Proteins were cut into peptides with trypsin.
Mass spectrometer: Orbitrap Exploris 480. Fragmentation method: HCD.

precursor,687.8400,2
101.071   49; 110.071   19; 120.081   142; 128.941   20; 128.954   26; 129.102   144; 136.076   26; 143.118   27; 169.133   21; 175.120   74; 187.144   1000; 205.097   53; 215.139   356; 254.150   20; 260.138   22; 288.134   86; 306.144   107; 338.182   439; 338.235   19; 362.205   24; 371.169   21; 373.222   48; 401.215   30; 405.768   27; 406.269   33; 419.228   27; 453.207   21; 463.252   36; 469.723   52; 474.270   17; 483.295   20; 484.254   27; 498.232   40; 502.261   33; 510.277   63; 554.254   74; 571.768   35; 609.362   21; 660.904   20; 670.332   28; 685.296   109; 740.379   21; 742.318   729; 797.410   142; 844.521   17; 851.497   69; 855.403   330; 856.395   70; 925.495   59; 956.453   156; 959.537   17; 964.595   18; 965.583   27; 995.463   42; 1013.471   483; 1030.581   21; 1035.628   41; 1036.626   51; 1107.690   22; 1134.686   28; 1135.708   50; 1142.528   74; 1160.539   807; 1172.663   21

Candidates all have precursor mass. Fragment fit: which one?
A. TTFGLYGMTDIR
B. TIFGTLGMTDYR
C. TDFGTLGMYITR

Answer: B, TIFGTLGMTDYR. Matched fragment ions of the b and y series: 2 for A, 13 for B and 2 for C.

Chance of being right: 99%
What each peak is:
120.081,immonium F
136.076,immonium Y
175.120,y1+
187.144,a2+
205.097,internal FG
215.139,b2+
288.134,internal FGT-H2O
306.144,internal FGT
338.182,y2+
362.205,b3+
401.215,b4-H2O+
419.228,b4+
453.207,y3+
469.723,y8-H2O++
498.232,y9-H2O++
502.261,b5-H2O+
554.254,y4+
571.768,y10-H2O++
685.296,y5+
742.318,y6+
855.403,y7+
956.453,y8+
995.463,y9-H2O+
1013.471,y9+
1142.528,y10-H2O+
1160.539,y10+
Probable second peptide in the scan: RPELLLELAVKGMVPHTR (3+), giving y4+ 510.277, y7+ 797.410, b7+ 851.497, b10+ 1134.686